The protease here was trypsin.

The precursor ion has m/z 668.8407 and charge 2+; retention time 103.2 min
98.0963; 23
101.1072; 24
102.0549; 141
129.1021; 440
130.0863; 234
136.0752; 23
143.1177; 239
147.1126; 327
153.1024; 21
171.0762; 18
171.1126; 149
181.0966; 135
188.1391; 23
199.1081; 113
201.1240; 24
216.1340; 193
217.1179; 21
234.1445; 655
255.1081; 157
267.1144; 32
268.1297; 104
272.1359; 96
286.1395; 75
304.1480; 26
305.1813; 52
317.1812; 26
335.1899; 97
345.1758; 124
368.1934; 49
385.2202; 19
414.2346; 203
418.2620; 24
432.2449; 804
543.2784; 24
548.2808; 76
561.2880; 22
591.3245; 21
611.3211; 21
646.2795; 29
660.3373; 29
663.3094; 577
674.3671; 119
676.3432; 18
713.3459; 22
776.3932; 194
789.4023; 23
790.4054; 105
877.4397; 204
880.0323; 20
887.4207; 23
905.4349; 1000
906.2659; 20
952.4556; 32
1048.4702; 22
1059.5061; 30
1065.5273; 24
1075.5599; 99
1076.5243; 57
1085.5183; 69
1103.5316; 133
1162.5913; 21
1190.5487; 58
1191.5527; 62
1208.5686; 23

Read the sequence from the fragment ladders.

Precursor neutral mass is 1335.667 Da (m/z 668.8407, charge state 2+).

For the y series, read from the C-terminus and start from water plus a proton (19.018):
y1 147.1126: +128.0948 = K
y2 234.1445: +87.0319 = S
y3 335.1899: +101.0454 = T
y4 432.2449: +97.0550 = P
y5 561.2880: +129.0431 = E
y6 674.3671: +113.0791 = L/I
y7 789.4023: +115.0352 = D
y8 952.4556: +163.0533 = Y
y9 1065.5273: +113.0717 = L/I
From the last y ion to the intact peptide (MH+): 271.15 = a mass that would fit D + R

Here is the b series, read from the N-terminus and starting from a proton (1.007):
b2 272.1359: +271.1286 = a mass that would fit D + R
b3 385.2202: +113.0843 = L/I
b4 548.2808: +163.0606 = Y
b5 663.3094: +115.0286 = D
b6 776.3932: +113.0838 = L/I
b7 905.4349: +129.0417 = E
b9 1103.5316: +198.0967 = a mass that would fit P + T
b10 1190.5487: +87.0171 = S
Gap between the last b ion and the whole peptide (MH+, less water): 128.11 = K

These steps get as far as (271.1286 Da)LYDLEPTSK, leaving the gaps open. Any L could be I.

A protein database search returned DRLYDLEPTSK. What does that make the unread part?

271.1286 Da is DR, whose residues add up to 271.128.
The peptide's calculated mass is 1335.667 Da.

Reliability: 0.99
Peak annotations: 905.43 (b_7), 432.24 (y_4), 234.14 (y_2), 663.31 (b_5), 129.10 (y_1-H2O), 147.11 (y_1), 130.09 (y_1-NH3), 877.44 (a_7), 414.23 (y_4-H2O), 776.39 (b_6), 216.13 (y_2-H2O), 255.11 (b_2-NH3), 171.11 (int(PT-CO)), 102.05 (immonium E), 181.10 (int(PT-H2O)), 1103.53 (b_9), 674.37 (y_6), 199.11 (int(PT)), 268.13 (int(PTS-H2O)), 335.19 (y_3), 272.14 (b_2), 548.28 (b_4), 286.14 (int(PTS)), 1085.52 (b_9-H2O), 1191.55 (b_10 13C), 1190.55 (b_10), 368.19 (b_3-NH3), 952.46 (y_8), 646.28 (b_5-NH3), 660.34 (precursor-NH3++), 317.18 (y_3-H2O), 101.11 (immonium K), 543.28 (y_5-H2O), 1065.53 (y_9), 136.08 (immonium Y), 887.42 (b_7-H2O), 789.40 (y_7), 561.29 (y_5), 611.32 (y_10++), 217.12 (y_2-NH3), 385.22 (b_3)